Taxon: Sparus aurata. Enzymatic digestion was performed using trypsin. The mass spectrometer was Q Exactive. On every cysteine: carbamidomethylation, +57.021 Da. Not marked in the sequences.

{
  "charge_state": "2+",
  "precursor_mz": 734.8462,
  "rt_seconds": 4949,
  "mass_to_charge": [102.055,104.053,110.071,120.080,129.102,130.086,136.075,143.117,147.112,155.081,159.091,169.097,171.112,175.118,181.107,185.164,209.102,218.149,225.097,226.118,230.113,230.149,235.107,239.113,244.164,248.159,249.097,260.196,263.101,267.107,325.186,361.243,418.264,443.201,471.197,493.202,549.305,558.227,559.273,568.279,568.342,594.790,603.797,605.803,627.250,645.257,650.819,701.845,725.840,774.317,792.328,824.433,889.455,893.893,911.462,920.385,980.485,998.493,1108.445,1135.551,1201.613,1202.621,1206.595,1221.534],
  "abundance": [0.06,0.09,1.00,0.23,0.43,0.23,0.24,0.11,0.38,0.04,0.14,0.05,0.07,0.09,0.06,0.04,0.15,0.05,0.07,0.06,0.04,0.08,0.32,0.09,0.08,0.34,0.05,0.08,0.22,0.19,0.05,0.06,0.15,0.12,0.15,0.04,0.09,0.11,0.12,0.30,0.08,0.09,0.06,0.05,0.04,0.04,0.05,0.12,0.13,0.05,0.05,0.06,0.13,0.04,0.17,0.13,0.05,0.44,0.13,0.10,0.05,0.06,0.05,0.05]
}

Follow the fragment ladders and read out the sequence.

At charge 2+, a precursor m/z of 734.8462 gives a neutral mass of 1467.678 Da.

y ions read from the C-terminal end; the starting point is water plus a proton (19.018):
y1 147.112: +128.094 = K
y2 248.159: +101.047 = T
y3 361.243: +113.084 = L/I
y4 418.264: +57.021 = G
y5 549.305: +131.041 = M
y7 824.433: +275.128 = tentatively F + Q, or K + M(+15.99), order unknown
y8 911.462: +87.029 = S
y9 998.493: +87.031 = S
y10 1135.551: +137.058 = H
y11 1206.595: +71.044 = A
Last y -> MH+ (whole peptide): 262.09 = tentatively D + F, or M + M, order unknown

Here is the b series, read from the N-terminus and starting from a proton (1.007):
b2 263.101: +262.094 = tentatively D + F, or M + M, order unknown
b4 471.197: +208.096 = tentatively A + H, order unknown
b5 558.227: +87.030 = S
b6 645.257: +87.030 = S
b7 792.328: +147.071 = F
b8 920.385: +128.057 = Q
b10 1108.445: +188.060 = tentatively G + M, or S + T, order unknown
b11 1221.534: +113.089 = L/I
Going from the last b ion to the whole peptide (MH+ minus water): 229.14 = tentatively K + T, order unknown

Reading, N- to C-terminus: {262.094}AHSSFQMGLTK (unresolved stretches are given as masses). L is written for L/I.

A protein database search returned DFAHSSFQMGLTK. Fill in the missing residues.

Gap 262.094 -> DF (262.095)
The peptide's calculated mass is 1467.682 Da.

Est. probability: 0.99
Peak annotations:
- y1 +K, 147.11
- y2 +T, 248.16
- y3 +L, 361.24
- y4 +G, 418.26
- y5 +M, 549.31
- y7 +FQ, 824.43
- y8 +S, 911.46
- y9 +S, 998.49
- y10 +H, 1135.55
- y10++, 568.28
- y11 +A, 1206.60
- y11++, 603.80
- b2 +DF, 263.10
- b4 +AH, 471.20
- b5 +S, 558.23
- b6 +S, 645.26
- b7 +F, 792.33
- b8 +Q, 920.39
- b10 +MG, 1108.45
- b11 +L, 1221.53
- y1-H2O, 129.10
- y1-NH3, 130.09
- y2-H2O, 230.15
- y9-H2O, 980.49
- y10-H2O++, 559.27
- y11-H2O++, 594.79
- b6-H2O, 627.25
- b7-H2O, 774.32
- a2, 235.11
- a4, 443.20
- p-H2O++, 725.84
- internal-GL-CO, 143.12
- internal-GL, 171.11
- internal-AH-CO, 181.11
- internal-AH, 209.10
- internal-HS, 225.10
- imm(M), 104.05
- imm(H), 110.07
- imm(F), 120.08